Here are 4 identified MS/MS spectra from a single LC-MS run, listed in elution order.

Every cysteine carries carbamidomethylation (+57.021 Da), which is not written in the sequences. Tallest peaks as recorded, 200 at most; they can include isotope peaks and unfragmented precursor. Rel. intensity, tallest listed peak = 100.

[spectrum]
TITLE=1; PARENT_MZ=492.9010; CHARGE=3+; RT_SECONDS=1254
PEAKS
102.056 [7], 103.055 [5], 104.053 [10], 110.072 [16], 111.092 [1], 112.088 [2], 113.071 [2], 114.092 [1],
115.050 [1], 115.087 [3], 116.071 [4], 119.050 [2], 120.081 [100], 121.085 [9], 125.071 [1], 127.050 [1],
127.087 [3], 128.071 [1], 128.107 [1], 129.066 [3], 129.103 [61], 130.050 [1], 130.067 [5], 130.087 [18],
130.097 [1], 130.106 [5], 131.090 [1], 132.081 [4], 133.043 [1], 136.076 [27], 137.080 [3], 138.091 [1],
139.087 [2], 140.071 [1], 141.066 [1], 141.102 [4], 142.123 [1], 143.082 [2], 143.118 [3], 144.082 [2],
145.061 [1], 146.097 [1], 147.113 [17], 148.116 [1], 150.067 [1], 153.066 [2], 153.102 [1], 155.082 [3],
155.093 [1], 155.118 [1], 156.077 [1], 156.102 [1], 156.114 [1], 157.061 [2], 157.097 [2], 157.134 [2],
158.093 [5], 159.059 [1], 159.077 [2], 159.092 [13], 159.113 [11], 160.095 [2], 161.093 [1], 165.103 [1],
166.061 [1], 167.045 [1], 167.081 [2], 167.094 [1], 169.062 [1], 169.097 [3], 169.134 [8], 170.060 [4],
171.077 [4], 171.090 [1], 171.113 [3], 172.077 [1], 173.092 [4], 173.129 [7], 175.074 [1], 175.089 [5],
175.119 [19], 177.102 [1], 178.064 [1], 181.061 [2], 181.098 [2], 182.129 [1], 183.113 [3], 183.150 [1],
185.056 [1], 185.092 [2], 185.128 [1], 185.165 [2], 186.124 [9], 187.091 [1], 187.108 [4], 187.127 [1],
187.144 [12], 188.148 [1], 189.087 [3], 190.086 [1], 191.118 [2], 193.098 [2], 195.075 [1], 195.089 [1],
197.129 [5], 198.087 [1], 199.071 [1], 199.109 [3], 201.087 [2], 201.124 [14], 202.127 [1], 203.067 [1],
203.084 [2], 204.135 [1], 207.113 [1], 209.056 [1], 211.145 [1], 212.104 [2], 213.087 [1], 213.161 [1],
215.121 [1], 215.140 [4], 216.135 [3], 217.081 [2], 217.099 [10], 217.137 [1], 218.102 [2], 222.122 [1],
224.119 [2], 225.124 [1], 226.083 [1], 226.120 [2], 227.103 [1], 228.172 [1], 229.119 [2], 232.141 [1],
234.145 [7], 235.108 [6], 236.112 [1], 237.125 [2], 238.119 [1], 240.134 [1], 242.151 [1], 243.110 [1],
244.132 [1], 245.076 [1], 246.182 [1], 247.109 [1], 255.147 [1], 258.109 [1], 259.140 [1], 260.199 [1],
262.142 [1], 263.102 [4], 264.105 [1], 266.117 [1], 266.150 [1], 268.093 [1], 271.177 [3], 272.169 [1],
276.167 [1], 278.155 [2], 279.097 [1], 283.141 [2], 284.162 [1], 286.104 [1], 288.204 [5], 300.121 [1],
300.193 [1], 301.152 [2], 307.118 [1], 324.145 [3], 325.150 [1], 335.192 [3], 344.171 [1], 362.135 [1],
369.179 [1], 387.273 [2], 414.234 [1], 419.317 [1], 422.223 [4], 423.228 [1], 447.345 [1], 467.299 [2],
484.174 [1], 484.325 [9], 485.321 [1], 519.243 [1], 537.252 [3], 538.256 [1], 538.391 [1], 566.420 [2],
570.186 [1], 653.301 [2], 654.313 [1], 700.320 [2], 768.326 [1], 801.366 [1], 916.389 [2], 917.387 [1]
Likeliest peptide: FDIGKDTYDSTSK - firm
Calculated monoisotopic mass: 1475.6780 Da | Bond coverage: 9 of 12
Identified fragments: 120.081 is F immonium | 121.085 is F immonium isotope | 129.103 is y1-H2O+ | 130.087 is y1-NH3+ | 131.090 is y1-NH3+ isotope | 136.076 is Y immonium | 137.080 is Y immonium isotope | 147.113 is y1+ | 148.116 is y1+ isotope | 159.092 is y3-H2O++ | 216.135 is y2-H2O+ | 217.137 is y2-H2O+ isotope | 234.145 is y2+ | 235.108 is a2+ | 236.112 is a2+ isotope | 263.102 is b2+ | 264.105 is b2+ isotope | 301.152 is internal GKD | 335.192 is y3+ | 414.234 is internal DIGK | 422.223 is y4+ | 423.228 is y4+ isotope | 519.243 is y5-H2O+ | 537.252 is y5+ | 538.256 is y5+ isotope | 700.320 is y6+ | 801.366 is y7+ | 916.389 is y8+ | 917.387 is y8+ isotope

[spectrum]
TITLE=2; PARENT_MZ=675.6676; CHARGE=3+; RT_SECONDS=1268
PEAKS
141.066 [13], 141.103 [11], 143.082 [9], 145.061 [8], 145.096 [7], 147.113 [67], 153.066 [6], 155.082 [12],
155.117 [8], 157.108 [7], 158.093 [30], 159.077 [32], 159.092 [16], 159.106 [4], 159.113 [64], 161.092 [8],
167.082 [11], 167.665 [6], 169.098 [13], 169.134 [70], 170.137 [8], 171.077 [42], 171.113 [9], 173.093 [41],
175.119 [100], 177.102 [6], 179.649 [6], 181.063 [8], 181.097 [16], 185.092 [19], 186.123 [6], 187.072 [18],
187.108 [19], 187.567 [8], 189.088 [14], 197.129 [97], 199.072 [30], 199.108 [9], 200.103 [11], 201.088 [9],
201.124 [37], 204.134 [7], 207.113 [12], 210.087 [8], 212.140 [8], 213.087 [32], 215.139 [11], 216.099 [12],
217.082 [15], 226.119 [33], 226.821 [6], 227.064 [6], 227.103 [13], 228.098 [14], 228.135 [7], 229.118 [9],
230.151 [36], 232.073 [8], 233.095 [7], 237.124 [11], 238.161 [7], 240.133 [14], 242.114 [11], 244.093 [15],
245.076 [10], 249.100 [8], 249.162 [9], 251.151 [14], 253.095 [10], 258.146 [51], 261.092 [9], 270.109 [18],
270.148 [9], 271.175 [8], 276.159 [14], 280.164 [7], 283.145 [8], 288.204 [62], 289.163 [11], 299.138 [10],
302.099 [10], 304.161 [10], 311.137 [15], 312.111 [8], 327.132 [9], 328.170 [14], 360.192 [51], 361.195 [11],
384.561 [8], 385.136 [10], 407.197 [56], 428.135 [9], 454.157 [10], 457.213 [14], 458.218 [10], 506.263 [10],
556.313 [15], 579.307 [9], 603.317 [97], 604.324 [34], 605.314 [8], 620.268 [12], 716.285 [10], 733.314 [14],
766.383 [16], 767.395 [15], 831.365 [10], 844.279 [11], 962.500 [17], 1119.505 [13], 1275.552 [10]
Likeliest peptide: VSGTTSN(+0.98)GETKPVYPVMEK - good
Calculated monoisotopic mass: 2023.9772 Da | Bond coverage: 8 of 18
Identified fragments: 147.113 is y1+ | 159.113 is a2+ | 169.098 is b2-H2O+ | 187.108 is b2+ | 226.119 is b3-H2O+ | 258.146 is y2-H2O+ | 276.159 is y2+ | 302.099 is internal N(+0.98)GE | 328.170 is internal PVM | 360.192 is internal PVY | 361.195 is internal PVY isotope | 407.197 is y3+ | 457.213 is internal PVME | 506.263 is y4+ | 556.313 is internal PVYPV | 603.317 is y5+ | 604.324 is y5+ isotope | 766.383 is y6+ | 962.500 is y8+

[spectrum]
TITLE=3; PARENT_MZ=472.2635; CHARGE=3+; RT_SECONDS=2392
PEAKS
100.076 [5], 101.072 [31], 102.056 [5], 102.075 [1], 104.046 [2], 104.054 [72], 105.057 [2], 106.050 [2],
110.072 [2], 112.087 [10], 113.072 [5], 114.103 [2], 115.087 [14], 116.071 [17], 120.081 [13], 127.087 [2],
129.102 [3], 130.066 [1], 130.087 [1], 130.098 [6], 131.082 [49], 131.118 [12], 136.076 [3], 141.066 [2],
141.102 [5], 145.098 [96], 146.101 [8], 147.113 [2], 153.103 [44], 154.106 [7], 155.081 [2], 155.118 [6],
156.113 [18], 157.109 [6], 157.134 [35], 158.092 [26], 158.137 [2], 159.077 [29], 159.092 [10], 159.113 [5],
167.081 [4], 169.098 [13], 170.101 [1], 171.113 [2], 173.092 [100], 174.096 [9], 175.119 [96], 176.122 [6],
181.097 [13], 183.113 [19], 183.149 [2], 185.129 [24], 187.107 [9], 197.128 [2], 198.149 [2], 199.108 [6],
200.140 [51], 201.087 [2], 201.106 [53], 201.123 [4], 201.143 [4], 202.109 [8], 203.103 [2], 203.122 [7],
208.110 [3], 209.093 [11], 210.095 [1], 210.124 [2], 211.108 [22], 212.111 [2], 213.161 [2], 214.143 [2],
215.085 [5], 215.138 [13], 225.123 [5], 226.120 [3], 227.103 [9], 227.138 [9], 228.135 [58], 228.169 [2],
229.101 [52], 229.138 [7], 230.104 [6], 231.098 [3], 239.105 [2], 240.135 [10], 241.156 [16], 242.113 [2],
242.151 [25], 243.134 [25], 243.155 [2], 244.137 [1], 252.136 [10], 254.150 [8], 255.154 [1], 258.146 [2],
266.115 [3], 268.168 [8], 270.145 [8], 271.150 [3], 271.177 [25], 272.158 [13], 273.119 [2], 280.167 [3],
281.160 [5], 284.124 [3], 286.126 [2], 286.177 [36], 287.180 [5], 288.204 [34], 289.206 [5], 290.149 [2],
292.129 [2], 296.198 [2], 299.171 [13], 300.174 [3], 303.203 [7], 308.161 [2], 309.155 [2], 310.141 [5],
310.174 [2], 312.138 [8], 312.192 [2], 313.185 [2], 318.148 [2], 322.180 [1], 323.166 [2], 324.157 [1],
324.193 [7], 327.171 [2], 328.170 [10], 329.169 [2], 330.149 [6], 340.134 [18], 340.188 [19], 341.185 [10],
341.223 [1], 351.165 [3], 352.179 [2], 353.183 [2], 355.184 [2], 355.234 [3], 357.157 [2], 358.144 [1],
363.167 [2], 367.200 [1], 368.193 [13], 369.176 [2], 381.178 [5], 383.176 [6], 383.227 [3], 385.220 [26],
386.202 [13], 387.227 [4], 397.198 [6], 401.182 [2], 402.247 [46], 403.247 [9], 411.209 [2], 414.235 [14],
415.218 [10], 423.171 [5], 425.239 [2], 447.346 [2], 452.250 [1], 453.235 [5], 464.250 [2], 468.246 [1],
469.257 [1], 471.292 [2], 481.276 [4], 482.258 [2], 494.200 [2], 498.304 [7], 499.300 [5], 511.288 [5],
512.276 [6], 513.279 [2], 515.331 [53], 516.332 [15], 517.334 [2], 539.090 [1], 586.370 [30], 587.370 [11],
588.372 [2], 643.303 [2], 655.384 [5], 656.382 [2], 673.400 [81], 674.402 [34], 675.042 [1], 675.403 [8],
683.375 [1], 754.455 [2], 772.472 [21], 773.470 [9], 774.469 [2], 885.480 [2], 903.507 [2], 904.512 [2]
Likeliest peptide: TALQ(+0.98)PMVSALNIR - good; else TALQPMVSALNIR with an M+1 precursor - speculative
The extra dalton could be deamidation or an isotope peak.
Calculated monoisotopic mass: 1413.7650 Da | Bond coverage: 11 of 12
Identified fragments under the best match: 104.054 is M immonium | 105.057 is M immonium isotope | 112.087 is R-NH3 immonium | 131.082 is internal SA-CO | 141.066 is internal SA-H2O | 145.098 is a2+ | 146.101 is a2+ isotope | 155.081 is b2-H2O+ | 157.109 is y1-H2O+ | 157.134 is internal AL-CO | 158.092 is y1-NH3+ | 158.137 is internal AL-CO isotope | 159.077 is internal SA | 159.113 is internal VS-CO | 169.098 is internal VS-H2O | 170.101 is internal VS-H2O isotope | 173.092 is b2+ | 174.096 is b2+ isotope | 175.119 is y1+ | 176.122 is y1+ isotope | 185.129 is internal AL | 187.107 is internal VS | 199.108 is internal Q(+0.98)P-CO | 200.140 is internal LN-CO | 201.106 is internal PM-CO | 202.109 is internal PM-CO isotope | 215.138 is internal LQ(+0.98)-CO | 227.103 is internal Q(+0.98)P | 228.135 is internal LN | 229.101 is internal PM | 229.138 is internal LN isotope | 230.104 is internal PM isotope | 240.135 is internal VSA-H2O | 243.134 is internal LQ(+0.98) | 244.137 is internal LQ(+0.98) isotope | 258.146 is internal VSA | 268.168 is b3-H2O+ | 271.177 is y2-NH3+ | 286.177 is b3+ | 287.180 is b3+ isotope | 288.204 is y2+ | 289.206 is y2+ isotope | 299.171 is internal ALN | 300.174 is internal ALN isotope | 318.148 is internal MVS | 328.170 is internal PMV | 340.188 is internal LQ(+0.98)P | 358.144 is internal Q(+0.98)PM | 385.220 is y3-NH3+ | 386.202 is internal SALN | 387.227 is a4+ | 402.247 is y3+ | 403.247 is y3+ isotope | 415.218 is b4+ | 498.304 is y4-NH3+ | 512.276 is b5+ | 513.279 is b5+ isotope | 515.331 is y4+ | 516.332 is y4+ isotope | 517.334 is y4+ 2nd isotope | 586.370 is y5+ | 587.370 is y5+ isotope | 588.372 is y5+ 2nd isotope | 655.384 is y6-H2O+ | 656.382 is y6-H2O+ isotope | 673.400 is y6+ | 674.402 is y6+ isotope | 675.403 is y6+ 2nd isotope | 754.455 is y7-H2O+ | 772.472 is y7+ | 773.470 is y7+ isotope | 774.469 is y7+ 2nd isotope | 903.507 is y8+

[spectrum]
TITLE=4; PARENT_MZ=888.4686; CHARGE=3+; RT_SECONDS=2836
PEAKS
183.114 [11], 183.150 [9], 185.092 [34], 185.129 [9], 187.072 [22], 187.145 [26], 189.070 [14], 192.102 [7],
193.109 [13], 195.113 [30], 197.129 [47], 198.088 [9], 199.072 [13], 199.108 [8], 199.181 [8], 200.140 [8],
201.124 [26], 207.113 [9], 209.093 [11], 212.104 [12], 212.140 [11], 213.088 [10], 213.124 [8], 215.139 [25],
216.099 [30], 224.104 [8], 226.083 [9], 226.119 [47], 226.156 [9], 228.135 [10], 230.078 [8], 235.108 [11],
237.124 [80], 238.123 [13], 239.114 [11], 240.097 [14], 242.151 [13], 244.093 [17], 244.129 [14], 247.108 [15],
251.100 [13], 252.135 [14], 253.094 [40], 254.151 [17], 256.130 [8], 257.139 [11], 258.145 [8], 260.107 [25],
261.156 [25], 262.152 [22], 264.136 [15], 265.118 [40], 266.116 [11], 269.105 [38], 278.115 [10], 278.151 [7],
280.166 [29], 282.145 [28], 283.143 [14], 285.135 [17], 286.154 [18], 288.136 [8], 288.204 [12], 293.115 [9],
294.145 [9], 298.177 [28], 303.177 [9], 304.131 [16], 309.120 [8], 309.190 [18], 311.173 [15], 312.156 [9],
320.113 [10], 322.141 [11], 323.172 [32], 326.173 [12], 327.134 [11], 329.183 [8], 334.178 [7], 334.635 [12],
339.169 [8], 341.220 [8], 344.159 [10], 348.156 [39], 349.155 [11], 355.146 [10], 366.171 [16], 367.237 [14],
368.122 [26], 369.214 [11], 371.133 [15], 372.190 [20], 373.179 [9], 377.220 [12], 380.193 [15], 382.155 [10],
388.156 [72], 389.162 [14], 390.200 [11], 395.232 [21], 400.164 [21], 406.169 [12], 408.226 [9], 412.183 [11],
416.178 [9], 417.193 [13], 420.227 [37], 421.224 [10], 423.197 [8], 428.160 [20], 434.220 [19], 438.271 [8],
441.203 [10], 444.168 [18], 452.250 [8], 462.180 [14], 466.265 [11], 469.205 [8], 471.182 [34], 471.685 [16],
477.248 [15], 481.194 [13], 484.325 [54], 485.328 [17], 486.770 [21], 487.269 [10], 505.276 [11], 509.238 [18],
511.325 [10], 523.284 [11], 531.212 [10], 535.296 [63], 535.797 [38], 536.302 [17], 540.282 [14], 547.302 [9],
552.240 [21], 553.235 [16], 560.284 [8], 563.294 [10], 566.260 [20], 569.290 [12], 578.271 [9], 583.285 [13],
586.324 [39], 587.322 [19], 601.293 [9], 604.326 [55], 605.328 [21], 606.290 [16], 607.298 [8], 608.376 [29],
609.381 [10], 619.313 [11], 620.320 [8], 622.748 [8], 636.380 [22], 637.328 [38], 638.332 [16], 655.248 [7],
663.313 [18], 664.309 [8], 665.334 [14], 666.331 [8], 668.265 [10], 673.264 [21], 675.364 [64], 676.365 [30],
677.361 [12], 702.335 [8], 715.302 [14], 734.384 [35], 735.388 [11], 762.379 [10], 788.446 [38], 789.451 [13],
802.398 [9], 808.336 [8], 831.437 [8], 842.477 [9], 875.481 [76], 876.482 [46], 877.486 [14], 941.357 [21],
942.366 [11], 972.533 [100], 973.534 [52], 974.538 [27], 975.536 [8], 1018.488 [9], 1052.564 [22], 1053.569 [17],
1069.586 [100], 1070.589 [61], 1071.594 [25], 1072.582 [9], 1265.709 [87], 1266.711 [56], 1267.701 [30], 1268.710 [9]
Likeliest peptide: TYTLTGPPPQGEGVPVPPSLAGIMQR - good
Calculated monoisotopic mass: 2662.3789 Da | Bond coverage: 13 of 25
Identified fragments: 226.083 is internal GEG-H2O | 237.124 is a2+ | 242.151 is internal LAG | 244.093 is internal GEG | 247.108 is b2-H2O+ | 252.135 is internal GPP | 254.151 is internal GVP | 256.130 is internal TGP | 264.136 is internal PPS-H2O | 265.118 is b2+ | 280.166 is internal PSL-H2O | 282.145 is internal PPS | 283.143 is internal PQG | 286.154 is y2-NH3+ | 298.177 is internal PSL | 303.177 is y2+ | 323.172 is internal PPQ | 329.183 is internal SLAG | 348.156 is b3-H2O+ | 349.155 is b3-H2O+ isotope | 366.171 is b3+ | 369.214 is internal LTGP | 380.193 is internal PPQG | 395.232 is internal PPSL | 412.183 is internal PQGE | 417.193 is y3-NH3+ | 420.227 is internal PPPQ | 434.220 is y3+ | 466.265 is internal PPSLA | 469.205 is internal PQGEG | 477.248 is internal PPPQG | 486.770 is y9++ | 487.269 is y9++ isotope | 509.238 is internal PPQGE | 535.296 is y10++ | 535.797 is y10++ isotope | 536.302 is y10++ 2nd isotope | 547.302 is y4+ | 566.260 is internal PPQGEG | 604.326 is y5+ | 605.328 is y5+ isotope | 606.290 is internal PPPQGE | 607.298 is internal PPPQGE isotope | 619.313 is b6-H2O+ | 620.320 is b6-H2O+ isotope | 637.328 is b6+ | 638.332 is b6+ isotope | 675.364 is y6+ | 676.365 is y6+ isotope | 788.446 is y7+ | 789.451 is y7+ isotope | 875.481 is y8+ | 876.482 is y8+ isotope | 877.486 is y8+ 2nd isotope | 972.533 is y9+ | 973.534 is y9+ isotope | 974.538 is y9+ 2nd isotope | 975.536 is y9+ 3rd isotope | 1052.564 is y10-NH3+ | 1053.569 is y10-NH3+ isotope | 1069.586 is y10+ | 1070.589 is y10+ isotope | 1071.594 is y10+ 2nd isotope | 1265.709 is y12+ | 1266.711 is y12+ isotope

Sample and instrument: This sample is of Homo sapiens origin. Digest: trypsin. Fragmentation = HCD.